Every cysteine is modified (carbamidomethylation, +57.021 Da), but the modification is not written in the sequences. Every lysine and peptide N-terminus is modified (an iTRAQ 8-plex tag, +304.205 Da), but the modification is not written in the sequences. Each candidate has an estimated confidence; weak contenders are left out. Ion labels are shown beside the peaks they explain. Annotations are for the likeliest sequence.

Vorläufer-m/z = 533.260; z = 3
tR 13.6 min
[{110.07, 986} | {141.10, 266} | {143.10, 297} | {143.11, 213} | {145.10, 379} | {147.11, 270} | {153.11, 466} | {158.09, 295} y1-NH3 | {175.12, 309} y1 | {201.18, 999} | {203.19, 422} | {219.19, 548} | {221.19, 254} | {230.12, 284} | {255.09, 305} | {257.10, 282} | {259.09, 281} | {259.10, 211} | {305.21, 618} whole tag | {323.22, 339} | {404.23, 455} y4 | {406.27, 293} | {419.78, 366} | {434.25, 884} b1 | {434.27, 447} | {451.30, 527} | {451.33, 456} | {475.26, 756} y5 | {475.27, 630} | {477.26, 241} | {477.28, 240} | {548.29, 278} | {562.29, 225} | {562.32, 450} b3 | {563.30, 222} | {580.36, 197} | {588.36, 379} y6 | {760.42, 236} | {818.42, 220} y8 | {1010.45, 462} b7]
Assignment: EAGMSDDIASAAR [near certain, 99%]
Mods: only the fixed ones
Elemental formula: C57[13C]7H108N19[15N]O25S
Calculated mass: 1596.7720 Da
Intensity explained: 30%
Bonds covered: 7 of 12
Observed mass: 1596.758 Da
Residues whose order the peaks leave open: A2-G3, M4-S5, S10-A12

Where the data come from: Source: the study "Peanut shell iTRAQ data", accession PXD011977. The sample comes from Arachis hypogaea. Sample details: run type: fraction series; material: shell; extract: high-pH reversed-phase peptide fraction; itraq channels: mixed treatment conditions. The digesting enzyme was trypsin. The instrument used was TripleTOF 5600.